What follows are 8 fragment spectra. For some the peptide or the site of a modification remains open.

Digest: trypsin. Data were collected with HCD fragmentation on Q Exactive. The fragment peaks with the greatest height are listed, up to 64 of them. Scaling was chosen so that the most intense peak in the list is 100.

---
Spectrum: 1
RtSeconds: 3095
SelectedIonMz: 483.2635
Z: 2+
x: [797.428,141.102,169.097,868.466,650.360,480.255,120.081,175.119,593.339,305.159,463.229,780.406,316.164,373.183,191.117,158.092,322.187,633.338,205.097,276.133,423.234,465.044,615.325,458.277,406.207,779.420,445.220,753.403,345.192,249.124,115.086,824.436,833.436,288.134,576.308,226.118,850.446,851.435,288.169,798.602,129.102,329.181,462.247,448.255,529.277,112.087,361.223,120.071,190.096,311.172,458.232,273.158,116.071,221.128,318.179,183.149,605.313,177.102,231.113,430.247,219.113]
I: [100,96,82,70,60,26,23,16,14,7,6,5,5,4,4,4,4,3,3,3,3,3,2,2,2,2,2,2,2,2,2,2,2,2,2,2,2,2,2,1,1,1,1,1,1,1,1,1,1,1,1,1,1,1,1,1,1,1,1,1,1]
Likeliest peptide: PAFGLGTFR
Estimated probability: 99%
Could also be: none
Theoretical neutral mass: 964.5131 Da
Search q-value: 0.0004
Neutral mass: 964.512 Da
Peaks accounted for: Imm-R-NH3 (112.087), Imm-F (120.081), a2 (141.102), y1-NH3 (158.092), b2 (169.097), y1 (175.119), internal FG-CO (177.102), internal AF-CO (191.117), internal FG (205.097), internal AF (219.113), internal TF-CO (221.128), internal TF-H2O (231.113), internal TF (249.124), internal AFG (276.133), a3 (288.169), y2-NH3 (305.159), b3 (316.164), internal FGL (318.179), y2 (322.187), internal GLGT (329.181), a4 (345.192), b4 (373.183), y3-NH3 (406.207), y3 (423.234), y4-H2O (462.247), y4-NH3 (463.229), y4 (480.255), y5-NH3 (576.308), y5 (593.339), y6-NH3 (633.338), y6 (650.360), y7-H2O (779.420), y7-NH3 (780.406), y7 (797.428), y8-H2O (850.446), y8-NH3 (851.435), y8 (868.466)

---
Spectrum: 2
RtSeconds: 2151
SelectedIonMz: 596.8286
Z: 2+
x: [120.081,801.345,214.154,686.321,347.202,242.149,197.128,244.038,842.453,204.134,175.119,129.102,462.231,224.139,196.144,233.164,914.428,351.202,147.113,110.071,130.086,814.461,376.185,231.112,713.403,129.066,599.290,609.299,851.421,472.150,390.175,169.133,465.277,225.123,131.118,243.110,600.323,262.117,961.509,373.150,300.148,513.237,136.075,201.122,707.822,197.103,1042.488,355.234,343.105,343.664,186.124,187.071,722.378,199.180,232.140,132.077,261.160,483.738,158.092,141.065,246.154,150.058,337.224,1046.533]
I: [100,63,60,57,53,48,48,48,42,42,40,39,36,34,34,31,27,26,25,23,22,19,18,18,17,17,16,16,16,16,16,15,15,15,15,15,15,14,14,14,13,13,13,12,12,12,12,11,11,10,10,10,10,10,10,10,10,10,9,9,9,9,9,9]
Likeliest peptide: GRW(+15.99)IALEFGK
Estimated probability: 70%
Could also be: none
Neutral mass: 1191.643 Da
Peaks accounted for: Imm-F (120.081), y1-H2O (129.102), y1-NH3 (130.086), y1 (147.113), y2-H2O (186.124), b2-NH3 (197.103), y2 (204.134), y3 (351.202), y4-H2O (462.231), b5 (600.323), b6 (713.403), b7 (842.453), y8-H2O (961.509), b9 (1046.533)

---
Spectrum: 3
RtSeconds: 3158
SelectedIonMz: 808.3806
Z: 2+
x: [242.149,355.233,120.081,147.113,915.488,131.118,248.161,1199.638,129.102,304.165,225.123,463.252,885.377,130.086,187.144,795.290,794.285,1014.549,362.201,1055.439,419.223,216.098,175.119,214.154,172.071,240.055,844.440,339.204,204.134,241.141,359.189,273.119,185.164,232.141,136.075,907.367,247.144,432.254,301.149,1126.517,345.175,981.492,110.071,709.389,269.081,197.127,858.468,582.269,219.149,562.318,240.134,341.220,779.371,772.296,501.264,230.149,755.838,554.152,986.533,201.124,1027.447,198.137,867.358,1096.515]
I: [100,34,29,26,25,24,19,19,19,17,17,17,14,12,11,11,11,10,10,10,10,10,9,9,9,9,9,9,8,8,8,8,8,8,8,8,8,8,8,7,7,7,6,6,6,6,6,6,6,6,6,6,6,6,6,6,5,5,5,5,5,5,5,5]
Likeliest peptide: IQLVGDDLFVTNTK and an iron(III) ion in place of three protons (+52.911 Da), position not fixed by the fragments
Estimated probability: 90%
Could also be: none
Neutral mass: 1614.747 Da
Peaks accounted for: Imm-F (120.081), y1-H2O (129.102), y1-NH3 (130.086), y1 (147.113), internal VT (201.124), a2 (214.154), internal TN (216.098), internal FV-CO (219.149), b2-NH3 (225.123), y2-H2O (230.149), b2 (242.149), internal FV (247.144), y2 (248.161), internal QLV (341.220), y3-NH3 (345.175), b3 (355.233), y3 (362.201), y4 (463.252), y5 (562.318), y6 (709.389), b7 (794.285), b7 iso1 (795.290), b8 (907.367)

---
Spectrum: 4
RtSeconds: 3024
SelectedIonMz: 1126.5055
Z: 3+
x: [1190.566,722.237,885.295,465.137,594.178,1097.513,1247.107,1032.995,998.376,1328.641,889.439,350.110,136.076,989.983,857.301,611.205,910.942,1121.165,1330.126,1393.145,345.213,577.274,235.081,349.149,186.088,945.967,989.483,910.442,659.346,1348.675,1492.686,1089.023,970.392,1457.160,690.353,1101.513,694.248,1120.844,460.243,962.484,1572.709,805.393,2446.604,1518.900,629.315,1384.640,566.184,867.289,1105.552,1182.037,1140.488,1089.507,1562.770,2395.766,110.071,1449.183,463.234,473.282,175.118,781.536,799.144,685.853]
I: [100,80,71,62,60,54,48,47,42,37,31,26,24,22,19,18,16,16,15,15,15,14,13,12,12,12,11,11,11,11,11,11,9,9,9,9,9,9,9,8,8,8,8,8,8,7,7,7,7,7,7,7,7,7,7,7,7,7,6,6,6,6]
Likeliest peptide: HN(-17.03)DDEQYIWESSAGGTFSIRPDTEGEQLGR
Estimated probability: 75%
Could also be: none
Neutral mass: 3376.495 Da
Peaks accounted for: Imm-H (110.071), Imm-Y (136.076), y1 (175.118), internal AGG (186.088), b2 (235.081), b3 (350.110), internal YIW (463.234), b4 (465.137), y4 (473.282), a5 (566.184), b5 (594.178), y11(2+) (629.315), y6 (659.346), y12(2+) (685.853), b6 (722.237), a7 (857.301), b7-H2O (867.289), b7 (885.295), y8 (889.439), y17(2+) (910.442), y17(2+) iso1 (910.942), y18(2+) (945.967), a8 (970.392), y19(2+) (989.483), y19(2+) iso1 (989.983), b8 (998.376), y20(2+) (1032.995), y21-NH3(2+) (1089.023), y21(2+) (1097.513), y10 (1101.513), parent-NH3(3+) (1120.844), y22-NH3(2+) (1182.037), y22(2+) (1190.566), y23(2+) (1247.107), y24(2+) (1328.641), y26(2+) (1457.160)

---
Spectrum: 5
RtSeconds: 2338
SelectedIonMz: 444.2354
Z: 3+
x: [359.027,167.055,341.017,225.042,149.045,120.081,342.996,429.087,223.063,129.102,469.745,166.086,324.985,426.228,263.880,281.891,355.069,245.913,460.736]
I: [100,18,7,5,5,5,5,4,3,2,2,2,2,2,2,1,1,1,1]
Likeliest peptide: KFNLPHNSLNF
Estimated probability: 80%
Could also be: none
Neutral mass: 1329.684 Da
Peaks accounted for: Imm-F (120.081), y1 (166.086), b7(2+) (426.228), b8-H2O(2+) (460.736), b8(2+) (469.745)

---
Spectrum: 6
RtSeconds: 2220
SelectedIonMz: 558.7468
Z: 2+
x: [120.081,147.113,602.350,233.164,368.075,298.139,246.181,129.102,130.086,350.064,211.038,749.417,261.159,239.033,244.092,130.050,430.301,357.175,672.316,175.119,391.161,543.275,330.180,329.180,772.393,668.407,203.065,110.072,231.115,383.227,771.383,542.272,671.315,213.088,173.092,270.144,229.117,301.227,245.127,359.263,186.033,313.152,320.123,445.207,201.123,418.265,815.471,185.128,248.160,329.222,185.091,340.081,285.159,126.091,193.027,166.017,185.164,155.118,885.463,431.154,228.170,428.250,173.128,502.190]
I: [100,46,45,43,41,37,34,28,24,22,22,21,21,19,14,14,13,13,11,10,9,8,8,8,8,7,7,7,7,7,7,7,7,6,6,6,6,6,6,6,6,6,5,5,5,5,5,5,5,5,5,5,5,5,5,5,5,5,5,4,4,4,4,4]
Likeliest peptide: C(+47.98)SEFGDAIVK
Estimated probability: 85%
Could also be: none
Theoretical neutral mass: 1115.4805 Da
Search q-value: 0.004
Neutral mass: 1115.479 Da
Peaks accounted for: Imm-F (120.081), y1-H2O (129.102), y1-NH3 (130.086), y1 (147.113), internal AI (185.128), a2 (211.038), y2-H2O (228.170), b2 (239.033), internal GDA (244.092), y2 (246.181), internal FGD (320.123), a3 (340.081), b3-H2O (350.064), internal GDAI (357.175), y3 (359.263), b3 (368.075), internal FGDA (391.161), y4 (430.301), y6 (602.350), y7 (749.417)

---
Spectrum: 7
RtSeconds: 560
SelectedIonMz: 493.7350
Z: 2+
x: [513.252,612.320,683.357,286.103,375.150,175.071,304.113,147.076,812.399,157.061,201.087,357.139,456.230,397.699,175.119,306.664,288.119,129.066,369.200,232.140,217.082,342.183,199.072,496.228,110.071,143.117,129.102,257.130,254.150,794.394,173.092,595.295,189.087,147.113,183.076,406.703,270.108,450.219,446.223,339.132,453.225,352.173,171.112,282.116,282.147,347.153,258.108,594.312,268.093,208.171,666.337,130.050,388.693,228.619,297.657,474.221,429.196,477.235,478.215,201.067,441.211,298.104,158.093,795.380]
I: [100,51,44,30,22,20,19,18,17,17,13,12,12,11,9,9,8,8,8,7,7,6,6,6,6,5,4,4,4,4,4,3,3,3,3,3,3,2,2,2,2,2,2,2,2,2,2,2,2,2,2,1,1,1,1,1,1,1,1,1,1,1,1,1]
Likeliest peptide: SSEAVGSHGR
Estimated probability: 99%
Could also be: none
Theoretical neutral mass: 985.4577 Da
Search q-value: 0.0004
Neutral mass: 985.455 Da
Peaks accounted for: Imm-H (110.071), internal AV-CO (143.117), a2 (147.076), b2-H2O (157.061), y1-NH3 (158.093), internal AV (171.112), internal EA-CO (173.092), b2 (175.071), y1 (175.119), internal EA-H2O (183.076), internal SE-CO (189.087), internal SE-H2O (199.072), internal EA (201.087), internal SE (217.082), y2 (232.140), y5(2+) (257.130), internal SEA-H2O (270.108), b3-H2O (286.103), internal SEA (288.119), y6-H2O(2+) (297.657), b3 (304.113), y6(2+) (306.664), y7(2+) (342.183), a4 (347.153), y3-NH3 (352.173), b4-H2O (357.139), y3 (369.200), b4 (375.150), y8-H2O(2+) (397.699), y8(2+) (406.703), y9-H2O(2+) (441.211), a5 (446.223), y9(2+) (450.219), y4 (456.230), b5 (474.221), y5-NH3 (496.228), y5 (513.252), y6-H2O (594.312), y6-NH3 (595.295), y6 (612.320), y7-NH3 (666.337), y7 (683.357), y8-H2O (794.394), y8-NH3 (795.380), y8 (812.399)

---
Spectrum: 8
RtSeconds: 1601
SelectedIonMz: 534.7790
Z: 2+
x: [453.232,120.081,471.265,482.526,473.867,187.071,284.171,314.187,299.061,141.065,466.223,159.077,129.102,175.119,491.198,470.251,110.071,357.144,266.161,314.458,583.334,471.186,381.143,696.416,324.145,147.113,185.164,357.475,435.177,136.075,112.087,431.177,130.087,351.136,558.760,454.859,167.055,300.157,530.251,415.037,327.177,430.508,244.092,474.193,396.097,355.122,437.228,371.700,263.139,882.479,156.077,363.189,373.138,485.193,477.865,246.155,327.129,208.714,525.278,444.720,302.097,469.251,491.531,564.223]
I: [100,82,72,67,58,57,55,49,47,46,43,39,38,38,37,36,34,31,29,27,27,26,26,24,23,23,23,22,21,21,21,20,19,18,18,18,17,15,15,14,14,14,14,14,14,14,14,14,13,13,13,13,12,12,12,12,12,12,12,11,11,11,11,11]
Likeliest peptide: ADGEILWHK
Estimated probability: 99%
Could also be: none
Theoretical neutral mass: 1067.5400 Da
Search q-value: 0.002
Neutral mass: 1067.543 Da
Peaks accounted for: Imm-H (110.071), y1-H2O (129.102), y1-NH3 (130.087), y1 (147.113), a2 (159.077), b2 (187.071), b3 (244.092), y2-H2O (266.161), y2 (284.171), internal GEI (300.157), internal DGE (302.097), b4-H2O (355.122), b4 (373.138), internal LWH (437.228), y3 (470.251), y4 (583.334), y5 (696.416), y7 (882.479)